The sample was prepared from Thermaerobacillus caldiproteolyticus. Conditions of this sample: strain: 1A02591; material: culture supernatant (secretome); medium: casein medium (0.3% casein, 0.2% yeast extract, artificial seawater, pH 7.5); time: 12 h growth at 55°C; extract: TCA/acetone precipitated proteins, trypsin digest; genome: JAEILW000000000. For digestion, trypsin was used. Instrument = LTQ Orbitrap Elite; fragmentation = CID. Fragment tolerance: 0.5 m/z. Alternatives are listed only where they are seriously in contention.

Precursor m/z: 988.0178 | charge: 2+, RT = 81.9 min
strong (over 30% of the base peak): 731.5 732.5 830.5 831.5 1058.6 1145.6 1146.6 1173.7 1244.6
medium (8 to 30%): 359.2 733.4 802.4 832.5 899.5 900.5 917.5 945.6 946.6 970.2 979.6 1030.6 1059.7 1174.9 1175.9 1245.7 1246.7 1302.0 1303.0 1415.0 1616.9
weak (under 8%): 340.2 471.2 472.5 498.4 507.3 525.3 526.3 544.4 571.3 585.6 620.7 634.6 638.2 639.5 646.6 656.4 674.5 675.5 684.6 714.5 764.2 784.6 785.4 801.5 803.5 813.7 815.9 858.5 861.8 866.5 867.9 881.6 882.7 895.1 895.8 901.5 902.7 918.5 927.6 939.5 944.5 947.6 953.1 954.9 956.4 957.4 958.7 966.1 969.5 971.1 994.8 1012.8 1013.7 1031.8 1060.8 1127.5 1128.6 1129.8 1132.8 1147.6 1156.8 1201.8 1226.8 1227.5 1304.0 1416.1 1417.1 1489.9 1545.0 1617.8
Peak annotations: y3 = 359.2, b6-H2O = 656.4, b6 = 674.5, y6-NH3 = 714.5, y6 = 731.5, y6 isotope = 732.5, b7 = 802.4, b7 isotope = 803.5, y7 = 830.5, y7 isotope = 831.5, y15^2 = 866.5, b8-H2O = 899.5, b8 = 917.5, b8 isotope = 918.5, y8-H2O = 927.6, y8 = 945.6, y8 isotope = 946.6, b9 = 1030.6, b9 isotope = 1031.8, y9 = 1058.6, y9 isotope = 1059.7, b10-H2O = 1127.5, b10 = 1145.6, b10 isotope = 1146.6, y10 = 1173.7, y10 isotope = 1174.9, b11 = 1244.6, b11 isotope = 1245.7, y12 = 1415.0, y12 isotope = 1416.1, b14 = 1616.9, b14 isotope = 1617.8
Candidates, best first:
1. WGTSELKDIDVPFKPSR, probability 99%
Mods: none
Precursor mass error: -0.0 ppm
Backbone bonds with an ion: 9 of 16
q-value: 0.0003
Organism: Thermaerobacillus caldiproteolyticus
Neutral mass: 1974.021 Da
Residues whose order the peaks leave open: W1-G2, T3-E5, P12-K14, P15-R17